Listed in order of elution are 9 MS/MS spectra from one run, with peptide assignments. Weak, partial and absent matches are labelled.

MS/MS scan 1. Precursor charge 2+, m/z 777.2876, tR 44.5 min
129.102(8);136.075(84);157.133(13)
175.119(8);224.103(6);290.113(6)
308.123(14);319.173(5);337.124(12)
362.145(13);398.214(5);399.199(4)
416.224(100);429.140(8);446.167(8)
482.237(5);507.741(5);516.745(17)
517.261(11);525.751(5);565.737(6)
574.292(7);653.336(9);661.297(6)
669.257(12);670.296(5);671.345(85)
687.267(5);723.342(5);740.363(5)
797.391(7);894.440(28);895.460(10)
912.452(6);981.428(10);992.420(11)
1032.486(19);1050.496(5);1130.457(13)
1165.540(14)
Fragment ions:
| m/z | ion |
|---|---|
| 175.12 | y1 |
| 319.17 | y3 |
| 416.22 | y4 |
| 574.29 | y6 |
| 671.35 | y7 |
| 992.42 | y10 |
| 308.12 | b3 |
| 398.21 | y4-18 |
| 399.20 | y4-17 |
| 653.34 | y7-18 |
| 740.36 | y8-98 |
| 797.39 | y9-98 |
| 894.44 | y10-98 |
| 290.11 | b3-18 |
| 136.08 | imm(Y) |
Ranking:
#1 SGYSS(+79.97)PGS(+79.97)PGTPGSR	more likely than not
#2 SGYS(+79.97)SPGS(+79.97)PGTPGSR	less likely
These differ only in where the modification sits.

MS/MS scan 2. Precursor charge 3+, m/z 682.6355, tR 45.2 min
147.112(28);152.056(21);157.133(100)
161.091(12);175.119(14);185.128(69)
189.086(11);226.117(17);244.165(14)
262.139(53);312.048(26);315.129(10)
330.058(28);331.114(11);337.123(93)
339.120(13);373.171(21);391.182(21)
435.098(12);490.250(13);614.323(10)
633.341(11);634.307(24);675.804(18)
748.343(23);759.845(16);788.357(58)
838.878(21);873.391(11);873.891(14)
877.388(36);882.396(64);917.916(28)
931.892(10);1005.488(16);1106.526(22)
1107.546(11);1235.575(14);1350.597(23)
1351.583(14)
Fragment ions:
| m/z | ion |
|---|---|
| 147.11 | y1 |
| 262.14 | y2 |
| 391.18 | y3 |
| 490.25 | y4 |
| 634.31 | y6 |
| 748.34 | y7 |
| 877.39 | y8 |
| 1005.49 | y9 |
| 1106.53 | y10 |
| 1235.58 | y11 |
| 1350.60 | y12 |
| 675.80 | y12^2+ |
| 185.13 | b2 |
| 373.17 | y3-18 |
| 759.85 | y14-98^2+ |
| 788.36 | y15-98^2+ |
| 838.88 | y16-98^2+ |
| 882.40 | y17-98^2+ |
| 917.92 | y18-98^2+ |
| 157.13 | a2 |
| 244.17 | a3 |
| 161.09 | int(ST-28) |
| 189.09 | int(ST) |
Ranking:
#1 LASTGS(+79.97)VDETKENGSVEDK	almost certain

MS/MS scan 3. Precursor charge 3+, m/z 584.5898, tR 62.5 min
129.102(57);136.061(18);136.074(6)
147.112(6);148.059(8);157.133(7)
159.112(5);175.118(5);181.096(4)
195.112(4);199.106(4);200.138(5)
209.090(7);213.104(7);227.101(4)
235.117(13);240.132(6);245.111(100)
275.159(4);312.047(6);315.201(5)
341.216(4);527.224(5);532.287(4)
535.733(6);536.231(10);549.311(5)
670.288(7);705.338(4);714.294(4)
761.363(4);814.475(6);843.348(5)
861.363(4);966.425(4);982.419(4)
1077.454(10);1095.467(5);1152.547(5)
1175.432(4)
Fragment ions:
| m/z | ion |
|---|---|
| 148.06 | y1 |
| 245.11 | y2 |
| 315.20 | b3 |
| 549.31 | b5 |
| 275.16 | b5^2+ |
| 227.10 | y2-18 |
| 670.29 | y11-98^2+ |
| 199.11 | b2-17 |
| 532.29 | b5-17 |
| 705.34 | b12-98^2+ |
Ranking:
#1 KSVPHFS(+79.97)EEEKEPE	highly likely

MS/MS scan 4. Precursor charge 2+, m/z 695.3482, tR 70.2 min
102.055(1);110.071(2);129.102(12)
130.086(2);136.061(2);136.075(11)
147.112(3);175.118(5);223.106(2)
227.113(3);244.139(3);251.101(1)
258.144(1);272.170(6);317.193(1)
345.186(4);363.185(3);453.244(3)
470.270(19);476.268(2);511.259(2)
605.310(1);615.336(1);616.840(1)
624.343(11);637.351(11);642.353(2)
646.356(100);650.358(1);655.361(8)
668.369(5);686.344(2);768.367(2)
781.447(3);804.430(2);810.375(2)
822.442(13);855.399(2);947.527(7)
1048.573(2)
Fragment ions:
| m/z | ion |
|---|---|
| 175.12 | y1 |
| 470.27 | y4 |
| 668.37 | y6 |
| 781.45 | y7 |
| 244.14 | b2 |
| 345.19 | b3 |
| 453.24 | y4-17 |
| 650.36 | y6-18 |
| 947.53 | y9-98 |
| 1048.57 | y10-98 |
| 227.11 | b2-17 |
| 511.26 | b5-98 |
| 624.34 | b6-98 |
| 822.44 | b8-98 |
| 317.19 | a3 |
| 646.36 | parent-98^2+ |
| 686.34 | parent-18^2+ |
Ranking:
#1 SRTPS(+79.97)LPTPPTR	highly likely

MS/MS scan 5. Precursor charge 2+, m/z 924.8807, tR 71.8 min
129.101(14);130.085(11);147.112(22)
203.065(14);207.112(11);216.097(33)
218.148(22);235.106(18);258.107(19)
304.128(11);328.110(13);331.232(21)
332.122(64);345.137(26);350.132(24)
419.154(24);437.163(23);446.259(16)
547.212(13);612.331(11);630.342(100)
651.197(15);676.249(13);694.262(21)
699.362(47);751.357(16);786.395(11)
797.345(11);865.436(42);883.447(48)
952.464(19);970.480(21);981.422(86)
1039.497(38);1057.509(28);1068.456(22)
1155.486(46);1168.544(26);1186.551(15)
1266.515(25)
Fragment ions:
| m/z | ion |
|---|---|
| 147.11 | y1 |
| 218.15 | y2 |
| 331.23 | y3 |
| 446.26 | y4 |
| 630.34 | y6 |
| 797.35 | y7 |
| 981.42 | y9 |
| 1068.46 | y10 |
| 1155.49 | y11 |
| 203.07 | b2 |
| 350.13 | b3 |
| 437.16 | b4 |
| 694.26 | b6 |
| 129.10 | y1-18 |
| 130.09 | y1-17 |
| 612.33 | y6-18 |
| 699.36 | y7-98 |
| 786.40 | y8-98 |
| 883.45 | y9-98 |
| 970.48 | y10-98 |
| 1057.51 | y11-98 |
| 1186.55 | y12-98 |
| 1266.52 | y12-18 |
| 332.12 | b3-18 |
| 419.15 | b4-18 |
| 547.21 | b5-18 |
| 676.25 | b6-18 |
| 207.11 | int(SF-28) |
| 216.10 | int(SQ) |
| 235.11 | int(SF) |
| 258.11 | int(QE) |
| 345.14 | int(SQE) |
| 651.20 | int(PSS(+79.97)PSD) |
Ranking:
#1 DSFSQESSPSS(+79.97)PSDLAK	highly likely

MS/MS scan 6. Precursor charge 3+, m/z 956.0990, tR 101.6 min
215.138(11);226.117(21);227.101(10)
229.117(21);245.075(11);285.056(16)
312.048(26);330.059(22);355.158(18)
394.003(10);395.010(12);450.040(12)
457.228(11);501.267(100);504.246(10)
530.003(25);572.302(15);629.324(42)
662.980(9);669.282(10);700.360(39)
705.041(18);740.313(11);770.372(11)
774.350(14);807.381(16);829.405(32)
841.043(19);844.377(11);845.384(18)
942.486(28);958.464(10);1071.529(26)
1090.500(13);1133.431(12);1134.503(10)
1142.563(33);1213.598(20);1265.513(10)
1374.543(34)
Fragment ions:
| m/z | ion |
|---|---|
| 501.27 | y4 |
| 572.30 | y5 |
| 629.32 | y6 |
| 700.36 | y7 |
| 829.41 | y8 |
| 942.49 | y9 |
| 1071.53 | y10 |
| 1142.56 | y11 |
| 1213.60 | y12 |
| 229.12 | b2 |
| 457.23 | b4 |
| 774.35 | b7 |
| 958.46 | b9 |
| 226.12 | int(PQ) |
| 355.16 | int(PQE) |
Ranking:
#1 IDVESTELASSES(+79.97)PQAAELEAGAPQEK	more likely than not
#2 IDVESTELASS(+79.97)ESPQAAELEAGAPQEK	less likely
#3 IDVESTELAS(+79.97)SESPQAAELEAGAPQEK	less likely
These differ only in where the modification sits.

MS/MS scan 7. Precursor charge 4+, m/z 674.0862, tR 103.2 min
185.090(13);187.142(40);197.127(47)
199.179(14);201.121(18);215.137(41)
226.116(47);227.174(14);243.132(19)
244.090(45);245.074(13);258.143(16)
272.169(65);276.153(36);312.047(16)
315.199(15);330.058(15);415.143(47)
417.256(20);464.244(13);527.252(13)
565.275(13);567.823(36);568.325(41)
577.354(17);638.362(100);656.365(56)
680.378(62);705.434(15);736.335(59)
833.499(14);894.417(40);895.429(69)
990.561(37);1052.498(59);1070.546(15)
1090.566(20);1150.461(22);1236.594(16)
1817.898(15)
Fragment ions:
| m/z | ion |
|---|---|
| 272.17 | y2 |
| 736.34 | y6 |
| 1150.46 | y10 |
| 577.35 | b5 |
| 705.43 | b6 |
| 833.50 | b7 |
| 417.26 | b7^2+ |
| 567.82 | b10^2+ |
| 680.38 | b12^2+ |
| 638.36 | y6-98 |
| 1052.50 | y10-98 |
| 1236.59 | y12-98 |
| 415.14 | int(PSDD) |
| 568.33 | b10^2+ 13C |
Ranking:
#1 LRGLHKQPGFPQPSPSDDPSLS(+79.97)PR	more likely than not
#2 LRGLHKQPGFPQPSPSDDPS(+79.97)LSPR	less likely
These differ only in where the modification sits.

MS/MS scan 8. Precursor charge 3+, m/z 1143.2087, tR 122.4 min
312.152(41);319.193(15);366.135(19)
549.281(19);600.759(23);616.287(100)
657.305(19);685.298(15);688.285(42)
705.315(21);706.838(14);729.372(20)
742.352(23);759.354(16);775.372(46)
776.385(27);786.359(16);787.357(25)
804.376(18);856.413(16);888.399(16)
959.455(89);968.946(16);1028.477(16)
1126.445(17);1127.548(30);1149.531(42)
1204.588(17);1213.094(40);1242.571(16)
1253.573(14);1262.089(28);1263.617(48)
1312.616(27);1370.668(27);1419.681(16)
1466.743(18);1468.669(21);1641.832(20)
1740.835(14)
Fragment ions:
| m/z | ion |
|---|---|
| 319.19 | y3 |
| 549.28 | y5 |
| 775.37 | y7 |
| 959.46 | y9 |
| 1126.45 | y10 |
| 1468.67 | y13 |
| 1262.09 | y23^2+ |
| 1312.62 | y24^2+ |
| 705.32 | b6 |
| 804.38 | b7 |
| 1028.48 | y10-98 |
| 1127.55 | y11-98 |
| 1242.57 | y12-98 |
| 1370.67 | y13-98 |
| 1641.83 | y16-98 |
| 1213.09 | y23-98^2+ |
| 1253.57 | y23-17^2+ |
| 1263.62 | y24-98^2+ |
| 312.15 | b3-18 |
| 688.29 | b6-17 |
| 786.36 | b7-18 |
| 787.36 | b7-17 |
| 888.40 | b8-17 |
| 776.39 | a7 |
| 685.30 | int(PLSEEE) |
Ranking:
#1 VTEFNNVTPLSEEEVASIKDVS(+79.97)PSPETETAK	highly likely

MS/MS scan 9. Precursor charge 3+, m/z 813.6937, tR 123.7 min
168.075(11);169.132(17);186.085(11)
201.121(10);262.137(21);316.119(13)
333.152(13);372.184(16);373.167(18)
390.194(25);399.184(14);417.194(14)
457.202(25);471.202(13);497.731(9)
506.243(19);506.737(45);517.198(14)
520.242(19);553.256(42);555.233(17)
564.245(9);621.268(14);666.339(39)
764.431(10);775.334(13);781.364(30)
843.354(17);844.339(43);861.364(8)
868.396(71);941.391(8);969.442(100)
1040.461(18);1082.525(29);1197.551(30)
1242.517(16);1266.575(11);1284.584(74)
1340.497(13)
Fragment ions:
| m/z | ion |
|---|---|
| 262.14 | y2 |
| 390.19 | y3 |
| 553.26 | y4 |
| 666.34 | y5 |
| 781.36 | y6 |
| 868.40 | y7 |
| 969.44 | y8 |
| 1082.53 | y9 |
| 1197.55 | y10 |
| 1284.58 | y11 |
| 186.09 | b2 |
| 333.15 | b3 |
| 372.18 | y3-18 |
| 373.17 | y3-17 |
| 1266.58 | y11-18 |
| 168.08 | b2-18 |
| 517.20 | b5-18 |
| 861.36 | b8-98 |
| 1340.50 | b12-17 |
| 1040.46 | b19-98^2+ |
| 399.18 | int(PVSD) |
| 417.19 | int(SDLT) |
Ranking:
#1 QGFSDKES(+79.97)PVSDLTSDLYQDK	highly likely
#2 QGFS(+79.97)DKESPVSDLTSDLYQDK	less likely
These differ only in where the modification sits.

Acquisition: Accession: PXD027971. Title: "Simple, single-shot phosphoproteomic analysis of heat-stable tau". Species listed for the study: Macaca mulatta and Rattus norvegicus. The protease here was trypsin. Data acquired on Q Exactive.